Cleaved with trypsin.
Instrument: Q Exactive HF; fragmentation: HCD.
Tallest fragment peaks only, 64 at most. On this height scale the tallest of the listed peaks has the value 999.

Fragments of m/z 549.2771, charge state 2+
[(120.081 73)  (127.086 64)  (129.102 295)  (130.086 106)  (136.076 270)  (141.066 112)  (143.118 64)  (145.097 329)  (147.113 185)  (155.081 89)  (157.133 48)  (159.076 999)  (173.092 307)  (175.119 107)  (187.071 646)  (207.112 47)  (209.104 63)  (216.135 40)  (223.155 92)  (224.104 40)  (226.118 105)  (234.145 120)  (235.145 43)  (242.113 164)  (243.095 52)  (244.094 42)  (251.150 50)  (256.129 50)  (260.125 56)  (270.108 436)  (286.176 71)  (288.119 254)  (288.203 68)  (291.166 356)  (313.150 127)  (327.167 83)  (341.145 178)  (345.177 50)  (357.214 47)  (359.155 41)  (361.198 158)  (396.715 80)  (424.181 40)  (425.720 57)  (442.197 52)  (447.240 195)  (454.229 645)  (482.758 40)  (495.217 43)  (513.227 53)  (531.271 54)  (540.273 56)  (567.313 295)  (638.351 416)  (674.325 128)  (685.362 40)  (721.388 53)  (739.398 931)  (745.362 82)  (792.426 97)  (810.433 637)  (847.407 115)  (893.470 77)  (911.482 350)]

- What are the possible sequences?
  {"DATATAIYGSK": "99%"}

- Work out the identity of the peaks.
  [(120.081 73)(unknown)  (127.086 64)(unknown)  (129.102 295)(y1-H2O)  (130.086 106)(y1-NH3)  (136.076 270)(immonium Y)  (141.066 112)(unknown)  (143.118 64)(unknown)  (145.097 329)(internal-AT-CO)  (147.113 185)(y1)  (155.081 89)(internal-AT-H2O)  (157.133 48)(unknown)  (159.076 999)(a2)  (173.092 307)(internal-AT)  (175.119 107)(unknown)  (187.071 646)(b2)  (207.112 47)(unknown)  (209.104 63)(unknown)  (216.135 40)(y2-H2O)  (223.155 92)(unknown)  (224.104 40)(unknown)  (226.118 105)(unknown)  (234.145 120)(y2)  (235.145 43)(unknown)  (242.113 164)(unknown)  (243.095 52)(unknown)  (244.094 42)(unknown)  (251.150 50)(unknown)  (256.129 50)(unknown)  (260.125 56)(a3)  (270.108 436)(b3-H2O)  (286.176 71)(internal-TAI)  (288.119 254)(b3)  (288.203 68)(unknown)  (291.166 356)(y3)  (313.150 127)(unknown)  (327.167 83)(unknown)  (341.145 178)(b4-H2O)  (345.177 50)(internal-ATAT)  (357.214 47)(internal-ATAI)  (359.155 41)(b4)  (361.198 158)(y7-H2O^2)  (396.715 80)(y8-H2O^2)  (424.181 40)(unknown)  (425.720 57)(unknown)  (442.197 52)(b5-H2O)  (447.240 195)(y9-H2O^2)  (454.229 645)(y4)  (482.758 40)(y10-H2O^2)  (495.217 43)(unknown)  (513.227 53)(b6-H2O)  (531.271 54)(unknown)  (540.273 56)(prec-H2O^2)  (567.313 295)(y5)  (638.351 416)(y6)  (674.325 128)(unknown)  (685.362 40)(unknown)  (721.388 53)(y7-H2O)  (739.398 931)(y7)  (745.362 82)(unknown)  (792.426 97)(y8-H2O)  (810.433 637)(y8)  (847.407 115)(unknown)  (893.470 77)(y9-H2O)  (911.482 350)(y9)]

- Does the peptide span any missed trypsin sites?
  No missed cleavages.

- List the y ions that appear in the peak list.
  y1, y2, y3, y4, y5, y6, y7, y8 and y9.

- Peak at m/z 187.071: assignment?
  Ion b2 is the peak at m/z 187.071: the first 2 residues (DA), charge 1+.

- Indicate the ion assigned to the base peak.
  The peak at m/z 159.076 is the ion a2, which here means the first 2 residues (DA), charge 1+, minus CO.